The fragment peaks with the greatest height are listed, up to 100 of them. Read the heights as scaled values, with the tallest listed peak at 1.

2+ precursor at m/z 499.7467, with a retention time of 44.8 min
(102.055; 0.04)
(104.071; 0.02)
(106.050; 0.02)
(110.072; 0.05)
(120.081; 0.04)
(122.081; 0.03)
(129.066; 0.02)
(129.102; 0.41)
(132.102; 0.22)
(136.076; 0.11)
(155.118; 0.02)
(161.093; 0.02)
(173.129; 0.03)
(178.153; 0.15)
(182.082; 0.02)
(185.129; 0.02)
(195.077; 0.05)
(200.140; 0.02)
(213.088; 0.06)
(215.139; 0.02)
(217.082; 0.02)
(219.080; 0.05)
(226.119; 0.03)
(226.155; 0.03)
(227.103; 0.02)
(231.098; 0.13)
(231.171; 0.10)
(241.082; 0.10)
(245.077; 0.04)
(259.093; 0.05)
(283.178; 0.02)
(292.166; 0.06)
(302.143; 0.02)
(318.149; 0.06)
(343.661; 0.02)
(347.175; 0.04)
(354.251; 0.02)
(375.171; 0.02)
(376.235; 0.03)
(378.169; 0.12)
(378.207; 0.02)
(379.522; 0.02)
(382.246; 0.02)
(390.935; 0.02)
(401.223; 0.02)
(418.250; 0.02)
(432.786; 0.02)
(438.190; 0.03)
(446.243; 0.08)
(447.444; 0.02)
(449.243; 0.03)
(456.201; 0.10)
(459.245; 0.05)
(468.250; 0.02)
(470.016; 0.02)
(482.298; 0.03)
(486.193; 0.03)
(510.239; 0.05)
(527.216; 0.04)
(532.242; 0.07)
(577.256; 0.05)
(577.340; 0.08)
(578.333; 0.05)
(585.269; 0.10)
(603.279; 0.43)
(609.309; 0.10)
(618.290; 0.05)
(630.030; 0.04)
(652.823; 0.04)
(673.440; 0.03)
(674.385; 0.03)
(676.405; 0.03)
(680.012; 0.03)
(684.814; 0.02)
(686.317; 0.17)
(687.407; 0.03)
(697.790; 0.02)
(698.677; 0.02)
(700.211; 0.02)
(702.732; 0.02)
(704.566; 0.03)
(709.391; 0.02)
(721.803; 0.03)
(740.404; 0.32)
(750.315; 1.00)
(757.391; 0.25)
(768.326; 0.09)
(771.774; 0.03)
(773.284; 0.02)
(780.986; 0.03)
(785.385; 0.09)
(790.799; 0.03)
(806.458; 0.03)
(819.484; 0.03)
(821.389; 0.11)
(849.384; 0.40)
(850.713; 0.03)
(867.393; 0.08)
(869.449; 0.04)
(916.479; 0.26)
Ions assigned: 102.055 -> a1; 132.102 -> y1; 136.076 -> Y immonium; 200.140 -> internal KA; 219.080 -> internal AM[+15.9949]; 231.098 -> a2; 231.171 -> y2; 241.082 -> b2-H2O; 259.093 -> b2; 292.166 -> internal YK; 302.143 -> b5-H2O++; 318.149 -> internal AM[+15.9949]V; 347.175 -> internal KAM[+15.9949]; 378.207 -> y3; 446.243 -> internal KAM[+15.9949]V; 449.243 -> y4; 510.239 -> internal YKAM[+15.9949]; 532.242 -> b4-H2O; 577.340 -> y5; 603.279 -> b5-H2O; 676.405 -> y6-CH4SO; 740.404 -> y6; 750.315 -> b6-H2O; 768.326 -> b6; 849.384 -> b7-H2O; 867.393 -> b7; 869.449 -> y7
Potential peptides:
1. EEYKAM[+15.9949]VL (0.99)
Mods: oxidation on M6 | Precursor mass error: -0.2 ppm | Intensity explained: 51% | Bonds covered: 7 of 7

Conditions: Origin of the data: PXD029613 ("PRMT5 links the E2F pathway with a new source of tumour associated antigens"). Taxonomy: Homo sapiens. HLA class I complexes immunoprecipitated with W6/32 antibody, eluted with acetic acid, peptides separated on ProSwift RP-1S into two pooled fractions (even/odd), label-free, Orbitrap Fusion Lumos. Conditions of this sample: strain: HCT116; material: colon cancer cells. Protease: none. Instrument = Orbitrap Fusion Lumos.